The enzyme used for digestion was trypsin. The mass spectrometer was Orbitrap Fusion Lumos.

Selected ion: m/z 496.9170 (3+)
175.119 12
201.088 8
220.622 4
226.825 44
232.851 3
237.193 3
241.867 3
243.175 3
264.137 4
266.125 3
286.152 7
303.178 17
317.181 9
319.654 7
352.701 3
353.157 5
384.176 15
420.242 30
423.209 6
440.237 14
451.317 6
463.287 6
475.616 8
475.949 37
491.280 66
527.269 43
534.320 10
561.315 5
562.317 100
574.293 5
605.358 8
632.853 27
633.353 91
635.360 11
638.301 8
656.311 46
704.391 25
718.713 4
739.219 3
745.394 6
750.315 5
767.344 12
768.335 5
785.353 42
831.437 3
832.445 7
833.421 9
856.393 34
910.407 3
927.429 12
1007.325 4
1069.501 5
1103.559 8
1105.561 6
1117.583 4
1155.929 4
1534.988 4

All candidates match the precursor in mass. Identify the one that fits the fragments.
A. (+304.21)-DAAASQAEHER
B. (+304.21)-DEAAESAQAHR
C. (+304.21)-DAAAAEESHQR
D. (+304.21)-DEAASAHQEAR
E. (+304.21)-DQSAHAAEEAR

Answer C: (+304.21)-DAAAAEESHQR. Matched b and y fragment ions: 8 for A, 3 for B, 16 for C, 3 for D and 3 for E.

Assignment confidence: 0.99
Fragment assignments: 175.119 = y1 | 303.178 = y2 | 440.237 = y3 | 220.622 = y3++ | 527.269 = y4 | 264.137 = y4++ | 656.311 = y5 | 785.353 = y6 | 856.393 = y7 | 927.429 = y8 | 1069.501 = y10 | 420.242 = b1 | 491.280 = b2 | 562.317 = b3 | 633.353 = b4 | 704.391 = b5 | 286.152 = y2-NH3 | 423.209 = y3-NH3 | 638.301 = y5-H2O | 319.654 = y5-H2O++ | 767.344 = y6-H2O | 768.335 = y6-NH3 | 384.176 = y6-H2O++ | 910.407 = y8-NH3 | 463.287 = a2 | 534.320 = a3 | 605.358 = a4 | 201.088 = internal AE | 266.125 = internal HQ | 353.157 = internal SHQ